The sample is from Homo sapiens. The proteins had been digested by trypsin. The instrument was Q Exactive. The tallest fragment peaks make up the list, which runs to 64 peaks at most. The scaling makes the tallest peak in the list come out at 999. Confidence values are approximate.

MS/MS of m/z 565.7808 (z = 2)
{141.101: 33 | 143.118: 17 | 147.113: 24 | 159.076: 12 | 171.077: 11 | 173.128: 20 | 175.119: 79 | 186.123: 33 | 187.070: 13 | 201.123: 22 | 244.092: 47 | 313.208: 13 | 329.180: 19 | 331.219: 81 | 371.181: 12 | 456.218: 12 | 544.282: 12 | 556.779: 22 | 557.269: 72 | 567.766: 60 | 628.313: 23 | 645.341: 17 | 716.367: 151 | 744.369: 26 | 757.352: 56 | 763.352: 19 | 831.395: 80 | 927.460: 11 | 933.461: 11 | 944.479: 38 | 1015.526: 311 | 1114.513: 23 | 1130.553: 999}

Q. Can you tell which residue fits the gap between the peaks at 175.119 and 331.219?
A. That is a gap of 156.100, so it matches arginine (R) (residue mass 156.101).

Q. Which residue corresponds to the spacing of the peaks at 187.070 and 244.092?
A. Between the peaks lies a gap of 57.022, matching glycine (G), for which the residue mass is 57.021.

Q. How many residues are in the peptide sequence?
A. 10 residues.

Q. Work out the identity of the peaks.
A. y1 175.119; y2 331.219; y5 645.341; y9 1015.526; b2 187.070; b3 244.092; y2-H2O 313.208; y5-NH3 628.313; y6-NH3 757.352; y8-NH3 927.460; a2 159.076; p-H2O++ 556.779; p-NH3++ 557.269; p 1130.553

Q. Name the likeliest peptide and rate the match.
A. N[Deamidated]AGIEAQDRR
P(correct): 0.99